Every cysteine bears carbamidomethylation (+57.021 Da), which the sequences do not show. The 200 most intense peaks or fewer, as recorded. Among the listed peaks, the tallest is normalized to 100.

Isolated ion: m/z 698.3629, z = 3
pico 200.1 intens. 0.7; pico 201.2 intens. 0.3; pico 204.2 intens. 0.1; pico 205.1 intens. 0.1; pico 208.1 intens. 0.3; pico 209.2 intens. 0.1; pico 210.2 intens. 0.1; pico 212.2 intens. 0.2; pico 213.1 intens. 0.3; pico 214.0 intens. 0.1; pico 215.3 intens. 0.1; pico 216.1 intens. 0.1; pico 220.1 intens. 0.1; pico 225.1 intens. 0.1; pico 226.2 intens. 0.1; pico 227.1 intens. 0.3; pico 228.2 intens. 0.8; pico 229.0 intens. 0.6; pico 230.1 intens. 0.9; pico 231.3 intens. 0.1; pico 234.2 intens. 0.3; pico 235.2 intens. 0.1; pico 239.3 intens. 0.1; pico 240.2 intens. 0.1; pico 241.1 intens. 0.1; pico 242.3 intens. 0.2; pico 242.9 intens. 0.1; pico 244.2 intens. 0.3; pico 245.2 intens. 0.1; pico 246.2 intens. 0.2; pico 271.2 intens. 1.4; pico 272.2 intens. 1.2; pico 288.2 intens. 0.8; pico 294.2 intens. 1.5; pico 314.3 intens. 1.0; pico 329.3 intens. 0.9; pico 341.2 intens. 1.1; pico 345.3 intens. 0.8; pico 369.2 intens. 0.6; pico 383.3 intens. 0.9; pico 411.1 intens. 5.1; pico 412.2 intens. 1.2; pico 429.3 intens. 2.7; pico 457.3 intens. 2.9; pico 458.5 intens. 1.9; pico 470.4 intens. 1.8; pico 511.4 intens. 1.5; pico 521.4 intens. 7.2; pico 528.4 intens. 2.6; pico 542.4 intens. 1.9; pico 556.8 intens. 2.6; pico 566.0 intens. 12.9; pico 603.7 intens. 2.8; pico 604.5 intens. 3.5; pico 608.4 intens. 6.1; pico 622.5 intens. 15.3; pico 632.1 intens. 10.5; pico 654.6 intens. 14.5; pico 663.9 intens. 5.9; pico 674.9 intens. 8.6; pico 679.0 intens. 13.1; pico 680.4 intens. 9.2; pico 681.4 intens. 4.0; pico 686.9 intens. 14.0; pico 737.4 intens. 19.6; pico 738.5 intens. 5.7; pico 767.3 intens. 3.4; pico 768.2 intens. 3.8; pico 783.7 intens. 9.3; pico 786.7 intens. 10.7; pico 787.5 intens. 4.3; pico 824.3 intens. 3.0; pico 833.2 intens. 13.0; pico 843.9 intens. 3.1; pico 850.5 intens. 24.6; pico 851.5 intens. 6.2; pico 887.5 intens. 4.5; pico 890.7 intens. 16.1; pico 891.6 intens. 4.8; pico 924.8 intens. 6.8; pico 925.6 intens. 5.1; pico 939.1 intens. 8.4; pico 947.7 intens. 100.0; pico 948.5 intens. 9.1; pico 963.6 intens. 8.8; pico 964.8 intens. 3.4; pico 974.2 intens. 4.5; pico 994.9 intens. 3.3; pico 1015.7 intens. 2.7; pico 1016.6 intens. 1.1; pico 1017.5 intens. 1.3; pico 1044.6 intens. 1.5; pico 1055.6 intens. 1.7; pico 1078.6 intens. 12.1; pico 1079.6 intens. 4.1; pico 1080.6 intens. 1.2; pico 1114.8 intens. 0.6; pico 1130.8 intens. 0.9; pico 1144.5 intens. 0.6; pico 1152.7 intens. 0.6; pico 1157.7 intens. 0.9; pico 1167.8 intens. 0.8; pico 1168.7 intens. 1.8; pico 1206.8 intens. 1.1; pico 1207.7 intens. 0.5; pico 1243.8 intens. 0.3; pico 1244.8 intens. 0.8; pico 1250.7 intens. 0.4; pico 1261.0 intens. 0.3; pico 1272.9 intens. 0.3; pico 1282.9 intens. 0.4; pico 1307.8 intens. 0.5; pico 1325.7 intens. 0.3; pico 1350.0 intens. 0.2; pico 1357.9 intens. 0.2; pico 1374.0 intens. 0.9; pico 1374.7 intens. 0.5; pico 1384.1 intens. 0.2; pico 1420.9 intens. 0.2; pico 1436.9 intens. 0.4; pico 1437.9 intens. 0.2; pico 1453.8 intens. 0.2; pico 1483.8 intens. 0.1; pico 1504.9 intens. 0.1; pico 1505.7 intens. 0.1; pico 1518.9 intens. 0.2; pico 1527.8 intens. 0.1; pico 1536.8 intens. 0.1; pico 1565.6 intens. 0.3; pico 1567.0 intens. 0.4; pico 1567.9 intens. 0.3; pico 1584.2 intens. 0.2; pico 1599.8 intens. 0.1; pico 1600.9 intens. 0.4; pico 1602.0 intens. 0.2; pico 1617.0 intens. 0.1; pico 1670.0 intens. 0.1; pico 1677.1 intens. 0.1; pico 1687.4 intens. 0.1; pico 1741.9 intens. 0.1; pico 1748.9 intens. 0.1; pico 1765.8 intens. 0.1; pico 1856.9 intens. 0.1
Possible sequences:
1. AKNDVEETKDIITDNLFK (high)
Calculated mass: 2092.0688 Da
Precursor error: -0.9 ppm
Matched intensity: 69%
Cleavages seen: 14 of 17
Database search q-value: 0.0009
Stretches of unproven order: T13-D14, L16-F17
Explained peaks:
y_4: 521.4
y_6: 737.4
y_7: 850.5
y_8: 963.6
y_9: 1078.6
y_10++: 603.7
y_11++: 654.6
y_13++: 783.7
y_14++: 833.2
y_15++: 890.7
y_16++: 947.7
y_16+++: 632.1
y_17+++: 674.9
b_4: 429.3
b_5: 528.4
b_8: 887.5
b_9: 1015.7
b_10++: 566.0
b_11++: 622.5
b_12++: 679.0
b_14++: 786.7
b_15++: 843.9
b_17++: 974.2
b_10-H2O++: 556.8
y_6 M+1: 738.5
y_7 M+1: 851.5
y_8 M+1: 964.8
b_9 M+1: 1016.6
y_9 M+1: 1079.6

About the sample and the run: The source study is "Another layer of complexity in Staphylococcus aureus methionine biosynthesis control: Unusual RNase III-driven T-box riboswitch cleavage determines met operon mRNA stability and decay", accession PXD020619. The origin of the sample is Staphylococcus aureus subsp. aureus str. Newman. Experimental condition: strain: Newman; material: cells; medium: chemically defined medium without methionine; treatment: methionine addition after methionine deprivation; dose: 10 mM methionine. Protease used: trypsin. Fragment m/z values are accurate only to about 0.5.